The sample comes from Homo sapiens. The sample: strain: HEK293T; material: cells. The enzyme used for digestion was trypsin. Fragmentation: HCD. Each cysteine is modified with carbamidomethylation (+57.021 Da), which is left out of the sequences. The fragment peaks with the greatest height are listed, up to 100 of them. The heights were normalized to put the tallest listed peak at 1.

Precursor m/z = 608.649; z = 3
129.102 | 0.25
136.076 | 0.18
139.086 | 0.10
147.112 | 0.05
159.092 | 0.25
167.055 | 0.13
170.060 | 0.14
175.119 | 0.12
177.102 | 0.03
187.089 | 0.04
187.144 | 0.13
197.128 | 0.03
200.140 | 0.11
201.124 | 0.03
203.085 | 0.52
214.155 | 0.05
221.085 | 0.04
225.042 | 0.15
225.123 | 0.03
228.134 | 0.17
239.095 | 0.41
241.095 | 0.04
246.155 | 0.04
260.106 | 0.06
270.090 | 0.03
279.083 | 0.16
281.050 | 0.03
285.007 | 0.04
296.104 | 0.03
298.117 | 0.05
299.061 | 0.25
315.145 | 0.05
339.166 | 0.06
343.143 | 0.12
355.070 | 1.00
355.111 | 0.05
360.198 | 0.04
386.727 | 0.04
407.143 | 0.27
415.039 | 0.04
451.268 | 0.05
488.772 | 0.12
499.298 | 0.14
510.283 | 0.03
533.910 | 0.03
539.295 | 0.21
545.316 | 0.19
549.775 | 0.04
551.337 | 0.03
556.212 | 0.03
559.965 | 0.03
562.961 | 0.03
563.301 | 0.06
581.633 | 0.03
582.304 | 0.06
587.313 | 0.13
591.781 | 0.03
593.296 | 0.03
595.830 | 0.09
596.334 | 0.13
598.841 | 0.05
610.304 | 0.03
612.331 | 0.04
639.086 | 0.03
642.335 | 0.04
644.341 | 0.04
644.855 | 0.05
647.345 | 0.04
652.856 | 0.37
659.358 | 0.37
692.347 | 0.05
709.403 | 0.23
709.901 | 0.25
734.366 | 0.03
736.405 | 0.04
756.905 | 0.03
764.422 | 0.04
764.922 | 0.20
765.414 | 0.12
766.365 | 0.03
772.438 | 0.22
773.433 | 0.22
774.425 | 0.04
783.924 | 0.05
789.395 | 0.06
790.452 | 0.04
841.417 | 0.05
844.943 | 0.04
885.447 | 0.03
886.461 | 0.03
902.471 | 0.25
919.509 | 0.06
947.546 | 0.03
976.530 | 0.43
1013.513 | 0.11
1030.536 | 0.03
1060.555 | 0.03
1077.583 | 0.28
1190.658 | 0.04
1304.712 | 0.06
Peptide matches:
1. MM[Oxidation]QINLTGFLNGKNAR, 0.55
2. M[Oxidation]MQINLTGFLNGKNAR, 0.40
Same sequence; the site is what is uncertain.
Peak assignments, assuming the first: 175.119 = y1, 246.155 = y2, 279.083 = b2, 343.143 = b3-CH4SO, 360.198 = y3, 386.727 = y7++, 407.143 = b3, 488.772 = y9++, 539.295 = y10++, 545.316 = y5, 587.313 = y11-NH3++, 595.830 = y11++, 596.334 = y11++ iso1, 642.335 = y6-NH3, 644.341 = y12-NH3++, 652.856 = y12++, 659.358 = y6, 709.403 = y13++, 709.901 = y13++ iso1, 764.422 = y14-H2O++, 764.922 = y14-NH3++, 772.438 = y7, 773.433 = y14++, 902.471 = y8-NH3, 919.509 = y8, 976.530 = y9, 1060.555 = y10-NH3, 1077.583 = y10, 1190.658 = y11, 1304.712 = y12